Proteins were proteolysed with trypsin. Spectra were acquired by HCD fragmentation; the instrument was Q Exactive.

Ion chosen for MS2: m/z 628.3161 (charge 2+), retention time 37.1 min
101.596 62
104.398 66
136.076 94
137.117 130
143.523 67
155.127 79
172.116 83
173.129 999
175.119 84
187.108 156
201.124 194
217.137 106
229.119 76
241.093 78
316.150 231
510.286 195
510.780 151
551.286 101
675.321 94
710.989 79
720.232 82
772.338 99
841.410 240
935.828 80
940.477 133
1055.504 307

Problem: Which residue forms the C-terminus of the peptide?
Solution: Lysine, K.

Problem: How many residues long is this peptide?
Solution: It contains 11 residues.

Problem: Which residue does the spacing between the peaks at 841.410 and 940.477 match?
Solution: The separation is 99.067, consistent with valine (V) at residue mass 99.068.

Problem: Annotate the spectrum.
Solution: [(137.12, "y1-H2O"), (155.13, "y1"), (173.13, "a2"), (201.12, "b2"), (229.12, "int. LD"), (316.15, "b3"), (772.34, "b7"), (841.41, "y7"), (940.48, "y8"), (1055.50, "y9")]

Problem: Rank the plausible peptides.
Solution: SLDVNQDSELK(+8.01)
Confidence in the match: 0.99

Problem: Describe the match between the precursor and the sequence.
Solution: The calculated value is m/z 628.3164, and the resulting error is -0.5 ppm.

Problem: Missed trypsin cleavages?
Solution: There are none.

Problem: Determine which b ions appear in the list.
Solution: b2, b3 and b7.